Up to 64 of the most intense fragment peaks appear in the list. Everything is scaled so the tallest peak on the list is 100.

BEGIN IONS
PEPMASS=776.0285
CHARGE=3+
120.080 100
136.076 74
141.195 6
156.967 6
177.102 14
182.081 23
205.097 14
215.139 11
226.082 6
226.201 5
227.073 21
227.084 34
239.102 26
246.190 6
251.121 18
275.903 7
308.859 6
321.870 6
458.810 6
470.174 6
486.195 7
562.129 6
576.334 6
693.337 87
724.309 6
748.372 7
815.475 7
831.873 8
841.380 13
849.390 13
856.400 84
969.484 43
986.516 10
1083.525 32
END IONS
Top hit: [TMTpro]-ASDDYLNQGAGDQGLMFGY, 90%
Modified residues: a TMTpro tag on the N-terminus | Formula: C95[13C]7H149N23[15N]2O35S | Monoisotopic mass: 2325.0544 Da | Explained intensity: 69% | Bond coverage: 6 of 18 | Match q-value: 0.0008 | Neutral mass: 2325.064 Da | Cleavage: one end was not made by the enzyme
Interpreted peaks: 120.080 imm(F) | 136.076 imm(Y) | 177.102 int. FG-28 | 182.081 y1 | 205.097 int. FG | 239.102 y2 | 693.337 b4 | 856.400 b5 | 969.484 b6 | 1083.525 b7

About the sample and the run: Peptides were generated by digestion with trypsin. Mass spectrometer: Orbitrap Exploris 480. Fragment peaks have been charge-reduced to 1+ wherever their charge could be determined.